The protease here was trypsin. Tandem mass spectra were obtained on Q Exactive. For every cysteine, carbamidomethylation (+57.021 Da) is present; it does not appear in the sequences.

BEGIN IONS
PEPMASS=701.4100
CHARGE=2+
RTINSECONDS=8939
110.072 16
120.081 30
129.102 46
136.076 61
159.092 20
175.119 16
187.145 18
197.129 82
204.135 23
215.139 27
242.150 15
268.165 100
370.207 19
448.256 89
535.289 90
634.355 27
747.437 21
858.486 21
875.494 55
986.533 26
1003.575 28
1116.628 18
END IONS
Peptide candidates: {"ITALQQLVSPFGK": "uncertain, 50%", "ITALQQIVSPFGK": "uncertain, 50%"}
Neutral mass: 1400.805 Da
Annotated peaks (first sequence):
204.14  y2+
448.26  y4+
535.29  y5+
634.36  y6+
747.44  y7+
875.49  y8+
1003.58  y9+
1116.63  y10+
215.14  b2+
129.10  y1-H2O+
858.49  y8-NH3+
986.53  y9-NH3+
197.13  b2-H2O+
268.17  b3-H2O+
187.15  a2+
242.15  internal LQ
370.21  internal LQQ
120.08  Imm-F